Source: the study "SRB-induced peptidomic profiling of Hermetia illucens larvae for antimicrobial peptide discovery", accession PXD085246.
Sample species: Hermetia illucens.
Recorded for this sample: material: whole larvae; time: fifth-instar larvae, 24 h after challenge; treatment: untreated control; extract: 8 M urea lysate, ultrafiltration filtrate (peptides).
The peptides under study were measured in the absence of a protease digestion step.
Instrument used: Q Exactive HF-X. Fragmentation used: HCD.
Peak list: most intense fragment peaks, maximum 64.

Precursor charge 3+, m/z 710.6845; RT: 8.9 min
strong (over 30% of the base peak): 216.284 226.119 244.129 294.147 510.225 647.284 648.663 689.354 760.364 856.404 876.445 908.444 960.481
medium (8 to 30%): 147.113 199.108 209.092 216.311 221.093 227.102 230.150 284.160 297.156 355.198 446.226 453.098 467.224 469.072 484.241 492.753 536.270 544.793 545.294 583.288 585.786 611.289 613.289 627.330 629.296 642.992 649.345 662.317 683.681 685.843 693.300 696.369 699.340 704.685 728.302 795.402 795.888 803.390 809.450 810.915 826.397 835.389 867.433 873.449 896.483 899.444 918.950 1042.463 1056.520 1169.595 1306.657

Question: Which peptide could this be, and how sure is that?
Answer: ADKPEKEEDKSILHSEM(+15.99)K
Conf.: secure

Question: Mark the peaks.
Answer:
m/z 908.444: y15^2+
m/z 876.445: y15-CH4SO^2+
m/z 647.284: y5
m/z 689.354: precursor-CH4SO^3+
m/z 760.364: y6
m/z 648.663: y16^3+
m/z 510.225: y4
m/z 294.147: y2
m/z 960.481: y8
m/z 1042.463: b9
m/z 896.483: y8-CH4SO
m/z 629.296: b11^2+
m/z 297.156: b3-H2O
m/z 446.226: y4-CH4SO
m/z 795.402: y13^2+
m/z 696.369: y6-CH4SO
m/z 355.198: KPE internal
m/z 899.444: y15-H2O^2+
m/z 230.150: y2-CH4SO
m/z 147.113: y1
m/z 873.449: y7
m/z 918.950: b16^2+
m/z 704.685: precursor-H2O^3+
m/z 585.786: b10^2+
m/z 685.843: b12^2+
m/z 545.294: y9^2+ isotope
m/z 810.915: b14^2+
m/z 484.241: PEKE internal
m/z 544.793: y9^2+
m/z 809.450: y7-CH4SO
m/z 467.224: LHSE internal